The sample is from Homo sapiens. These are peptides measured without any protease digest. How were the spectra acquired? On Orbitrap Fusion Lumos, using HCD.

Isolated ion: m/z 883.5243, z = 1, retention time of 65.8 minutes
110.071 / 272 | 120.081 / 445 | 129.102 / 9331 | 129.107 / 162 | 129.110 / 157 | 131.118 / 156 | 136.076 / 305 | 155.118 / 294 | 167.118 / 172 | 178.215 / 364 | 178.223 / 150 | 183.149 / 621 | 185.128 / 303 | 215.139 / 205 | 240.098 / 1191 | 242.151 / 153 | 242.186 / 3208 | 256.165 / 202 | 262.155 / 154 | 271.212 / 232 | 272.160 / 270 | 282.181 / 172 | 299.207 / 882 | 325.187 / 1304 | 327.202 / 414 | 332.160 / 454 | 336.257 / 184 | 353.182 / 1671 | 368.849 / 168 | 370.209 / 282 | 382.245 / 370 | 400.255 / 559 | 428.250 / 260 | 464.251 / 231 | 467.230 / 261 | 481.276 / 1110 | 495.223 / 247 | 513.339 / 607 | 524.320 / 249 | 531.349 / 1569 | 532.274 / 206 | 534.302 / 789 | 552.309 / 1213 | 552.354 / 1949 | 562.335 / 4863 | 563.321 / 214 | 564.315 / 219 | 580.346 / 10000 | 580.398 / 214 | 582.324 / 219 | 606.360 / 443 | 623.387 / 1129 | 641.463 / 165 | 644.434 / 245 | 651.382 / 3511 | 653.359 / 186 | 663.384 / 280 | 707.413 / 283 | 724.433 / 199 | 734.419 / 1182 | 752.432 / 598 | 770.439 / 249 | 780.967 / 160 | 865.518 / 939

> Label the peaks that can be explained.
y5 531.349
y6 644.434
b2 240.098
b3 353.182
b4 481.276
b5 580.346
b6 651.382
b7 752.432
y2-18 215.139
y5-18 513.339
b4-17 464.251
b5-18 562.335
b5-17 563.321
b7-18 734.419
a3 325.187
a5 552.354
a6 623.387
a7 724.433
parent-18 865.518
internal QI 242.151
internal IK 242.186
internal VAT 272.160
internal KVA 299.207
internal KVAT 400.255

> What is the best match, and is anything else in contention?
[-17.0265]-QQIKVATL
Estimated probability: 99%

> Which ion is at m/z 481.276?
Peak m/z 481.276 -> b4: the first 4 residues (QQIK), charge 1+.

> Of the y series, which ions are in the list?
y5 and y6.

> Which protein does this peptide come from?
Vigilin (HDLBP, Q00341), residues 22 to 29.

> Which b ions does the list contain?
b2, b3, b4, b5, b6 and b7.